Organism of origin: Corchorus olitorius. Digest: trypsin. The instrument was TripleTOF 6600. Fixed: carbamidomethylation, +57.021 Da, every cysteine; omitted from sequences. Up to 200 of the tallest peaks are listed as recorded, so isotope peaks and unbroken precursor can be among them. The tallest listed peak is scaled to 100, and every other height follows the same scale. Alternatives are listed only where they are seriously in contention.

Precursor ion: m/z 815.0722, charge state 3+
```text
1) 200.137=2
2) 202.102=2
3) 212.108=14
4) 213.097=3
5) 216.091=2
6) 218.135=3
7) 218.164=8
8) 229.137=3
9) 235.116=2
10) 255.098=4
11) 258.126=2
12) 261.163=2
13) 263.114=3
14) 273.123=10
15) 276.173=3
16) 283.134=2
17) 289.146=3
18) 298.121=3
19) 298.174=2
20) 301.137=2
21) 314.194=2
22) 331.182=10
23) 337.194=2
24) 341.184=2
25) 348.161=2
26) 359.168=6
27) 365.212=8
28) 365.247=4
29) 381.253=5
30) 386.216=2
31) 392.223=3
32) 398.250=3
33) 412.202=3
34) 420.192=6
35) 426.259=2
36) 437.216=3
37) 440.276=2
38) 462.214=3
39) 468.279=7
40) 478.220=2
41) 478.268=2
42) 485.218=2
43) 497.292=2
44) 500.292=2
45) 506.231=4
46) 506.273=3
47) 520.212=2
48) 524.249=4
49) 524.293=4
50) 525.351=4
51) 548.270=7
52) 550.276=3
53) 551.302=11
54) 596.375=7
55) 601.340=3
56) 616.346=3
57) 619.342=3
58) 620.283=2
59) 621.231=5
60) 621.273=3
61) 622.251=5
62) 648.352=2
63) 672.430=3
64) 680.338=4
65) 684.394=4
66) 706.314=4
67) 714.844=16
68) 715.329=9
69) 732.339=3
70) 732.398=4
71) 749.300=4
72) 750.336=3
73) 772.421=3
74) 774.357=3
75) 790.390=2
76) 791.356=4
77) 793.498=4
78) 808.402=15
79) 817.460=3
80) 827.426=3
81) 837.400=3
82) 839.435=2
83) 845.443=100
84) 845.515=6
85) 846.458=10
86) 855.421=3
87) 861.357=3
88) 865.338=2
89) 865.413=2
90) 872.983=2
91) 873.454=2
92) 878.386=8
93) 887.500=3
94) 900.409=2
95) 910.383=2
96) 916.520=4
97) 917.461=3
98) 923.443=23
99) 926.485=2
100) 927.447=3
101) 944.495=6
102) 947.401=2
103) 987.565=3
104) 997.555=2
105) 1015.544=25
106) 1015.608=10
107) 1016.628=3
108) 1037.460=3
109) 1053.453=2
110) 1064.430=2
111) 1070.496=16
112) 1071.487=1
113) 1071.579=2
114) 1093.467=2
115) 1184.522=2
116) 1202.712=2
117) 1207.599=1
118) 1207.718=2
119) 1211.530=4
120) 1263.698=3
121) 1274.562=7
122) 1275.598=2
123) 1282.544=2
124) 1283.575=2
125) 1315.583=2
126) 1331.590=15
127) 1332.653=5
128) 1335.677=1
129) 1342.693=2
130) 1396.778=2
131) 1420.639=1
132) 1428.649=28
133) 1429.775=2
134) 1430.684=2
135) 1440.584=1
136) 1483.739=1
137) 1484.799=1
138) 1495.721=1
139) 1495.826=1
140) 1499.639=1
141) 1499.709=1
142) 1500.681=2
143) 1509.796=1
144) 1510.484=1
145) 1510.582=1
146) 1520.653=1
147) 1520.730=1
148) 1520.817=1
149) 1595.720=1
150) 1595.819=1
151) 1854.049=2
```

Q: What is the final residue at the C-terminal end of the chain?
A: K (lysine).

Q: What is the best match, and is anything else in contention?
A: GSQFKPSLVAPGGFFDQEWFAK [high]

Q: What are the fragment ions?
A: 365.212 y3, 551.302 y4, 680.338 y5, 808.402 y6, 923.443 y7, 462.214 y7 2+, 1070.496 y8, 1274.562 y10, 1331.590 y11, 1428.649 y12, 714.844 y12 2+, 1499.709 y13, 750.336 y13 2+, 273.123 b3, 420.192 b4, 548.270 b5, 732.339 b7, 845.443 b8, 944.495 b9, 1015.544 b10, 1520.817 b15, 200.137 y2-H2O, 790.390 y6-H2O, 791.356 y6-NH3, 1053.453 y8-NH3, 706.314 y12-NH3 2+, 255.098 b3-H2O, 715.329 b7-NH3, 827.426 b8-H2O, 926.485 b9-H2O, 997.555 b10-H2O, 873.454 b17-H2O 2+, 817.460 a8, 916.520 a9, 987.565 a10, 276.173 internal FK, 283.134 internal APGG, 298.174 internal PSL, 359.168 internal PGGF, 506.231 internal PGGFF, 846.458 b8 isotope, 1071.487 y8 isotope
Likely also present: IGLPSQFAAAFSFDR [z=2] - 381.253 b4, 437.216 y3, 468.279 b5, 524.249 y4